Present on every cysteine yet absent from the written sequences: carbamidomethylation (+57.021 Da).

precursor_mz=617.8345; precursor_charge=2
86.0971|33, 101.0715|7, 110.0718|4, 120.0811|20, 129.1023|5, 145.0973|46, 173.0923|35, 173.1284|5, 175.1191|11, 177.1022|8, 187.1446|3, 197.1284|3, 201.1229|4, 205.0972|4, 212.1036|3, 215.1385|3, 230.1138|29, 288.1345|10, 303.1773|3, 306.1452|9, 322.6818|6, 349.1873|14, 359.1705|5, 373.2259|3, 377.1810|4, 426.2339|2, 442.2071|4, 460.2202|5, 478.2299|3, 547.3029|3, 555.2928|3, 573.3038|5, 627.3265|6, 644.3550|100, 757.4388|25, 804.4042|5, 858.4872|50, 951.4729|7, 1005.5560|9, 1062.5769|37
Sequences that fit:
1) TAGFTLPMLQR [0.99]
Molecular formula: C55H91N15O15S | Explained intensity: 92% | Residues the ladder does not order: T1-A2, M8-L9
Explained peaks: 86.0971: imm(L/I), 101.0715: imm(Q), 120.0811: imm(F), 145.0973: a2, 173.0923: b2, 175.1191: y1, 177.1022: internal GF-CO, 187.1446: internal TL-CO, 197.1284: internal TL-H2O, 205.0972: internal GF, 212.1036: b3-H2O, 215.1385: internal TL, 230.1138: b3, 288.1345: internal GFT-H2O, 303.1773: y2, 306.1452: internal GFT, 322.6818: y5++, 349.1873: a4, 359.1705: b4-H2O, 377.1810: b4, 460.2202: b5-H2O, 478.2299: b5, 547.3029: y4, 573.3038: b6-H2O, 627.3265: y5-NH3, 644.3550: y5, 757.4388: y6, 858.4872: y7, 1005.5560: y8, 1062.5769: y9

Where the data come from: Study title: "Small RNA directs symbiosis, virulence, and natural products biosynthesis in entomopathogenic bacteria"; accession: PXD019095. The sample comes from Photorhabdus laumondii. Proteins were digested with trypsin. Measured on Q Exactive.